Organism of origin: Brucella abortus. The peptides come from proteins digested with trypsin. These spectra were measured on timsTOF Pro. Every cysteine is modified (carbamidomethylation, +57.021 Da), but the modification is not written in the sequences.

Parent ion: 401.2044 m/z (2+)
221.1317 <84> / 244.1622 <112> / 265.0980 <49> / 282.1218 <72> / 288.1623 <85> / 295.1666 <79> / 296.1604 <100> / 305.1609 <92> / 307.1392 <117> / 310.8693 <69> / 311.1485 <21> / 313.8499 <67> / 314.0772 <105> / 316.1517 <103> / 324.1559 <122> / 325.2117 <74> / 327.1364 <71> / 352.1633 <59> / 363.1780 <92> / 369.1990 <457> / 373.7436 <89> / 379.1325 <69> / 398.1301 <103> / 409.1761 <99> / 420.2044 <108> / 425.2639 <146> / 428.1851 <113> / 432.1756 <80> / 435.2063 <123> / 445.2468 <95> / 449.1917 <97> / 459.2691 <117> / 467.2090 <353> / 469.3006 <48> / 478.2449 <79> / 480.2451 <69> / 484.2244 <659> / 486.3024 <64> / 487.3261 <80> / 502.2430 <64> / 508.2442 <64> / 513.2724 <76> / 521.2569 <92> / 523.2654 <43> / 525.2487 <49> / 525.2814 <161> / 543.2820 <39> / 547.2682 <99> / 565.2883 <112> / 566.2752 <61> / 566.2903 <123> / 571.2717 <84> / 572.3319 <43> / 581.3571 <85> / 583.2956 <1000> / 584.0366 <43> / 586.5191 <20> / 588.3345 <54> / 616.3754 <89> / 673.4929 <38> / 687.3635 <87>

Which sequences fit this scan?
AFVDGHR
Match confidence: probable, 90%

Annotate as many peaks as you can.
* 369.1990 = y3
* 484.2244 = y4
* 583.2956 = y5
* 467.2090 = y4-NH3
* 565.2883 = y5-H2O
* 566.2752 = y5-NH3

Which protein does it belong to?
D-isomer specific 2-hydroxyacid dehydrogenases family protein (BruAb1_2150, Q57A89), residues 318 to 324.

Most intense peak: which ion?
The peak at m/z 583.2956 belongs to y5, i.e. the last 5 residues (VDGHR), charge 1+.

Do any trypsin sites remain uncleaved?
No missed sites.